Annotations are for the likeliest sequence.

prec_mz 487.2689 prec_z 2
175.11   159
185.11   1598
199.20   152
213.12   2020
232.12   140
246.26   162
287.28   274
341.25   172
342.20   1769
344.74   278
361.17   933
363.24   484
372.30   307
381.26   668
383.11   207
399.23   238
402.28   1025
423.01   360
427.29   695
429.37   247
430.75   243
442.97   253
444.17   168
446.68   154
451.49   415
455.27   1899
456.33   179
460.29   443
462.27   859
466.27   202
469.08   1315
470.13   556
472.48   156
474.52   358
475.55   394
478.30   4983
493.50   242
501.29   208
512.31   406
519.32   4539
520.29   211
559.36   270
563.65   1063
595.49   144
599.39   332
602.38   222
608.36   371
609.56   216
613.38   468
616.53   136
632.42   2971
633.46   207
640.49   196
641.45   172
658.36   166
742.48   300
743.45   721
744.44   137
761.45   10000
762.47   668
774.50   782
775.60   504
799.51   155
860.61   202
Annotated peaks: 175.11 -> y1, 361.17 -> y3, 462.27 -> y4, 519.32 -> y5, 632.42 -> y6, 761.45 -> y7, 381.26 -> y7^2, 430.75 -> y8^2, 213.12 -> b2, 342.20 -> b3, 455.27 -> b4, 512.31 -> b5, 613.38 -> b6, 501.29 -> y5-H2O, 743.45 -> y7-H2O, 185.11 -> a2, 427.29 -> a4, 478.30 -> precursor-H2O^2, 456.33 -> b4 isotope, 520.29 -> y5 isotope, 633.46 -> y6 isotope, 762.47 -> y7 isotope
Plausible peptides: {"LVEIGTGER": "near certain"}
Mods: none; Formula: C41H72N12O15; Calculated monoisotopic mass: 972.5240 Da; Error: -0.8 ppm; Matched intensity: 72%; Measured neutral mass: 972.523 Da; Residues whose order the peaks leave open: G7-E8

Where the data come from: Sample conditions: run type: fraction series; organism: Methanosaeta and Candidatus Velamenicoccus archaeovorus (enrichment culture); material: cells; medium: methanogenic medium with limonene as carbon source; extract: 10 000 S pellet (10kS cells); fraction: gel slice 01. The enzyme used for digestion was trypsin. Fragmentation: CID; instrument: LTQ Orbitrap Velos. Fragments were measured at unit resolution, so match them within 0.5 m/z.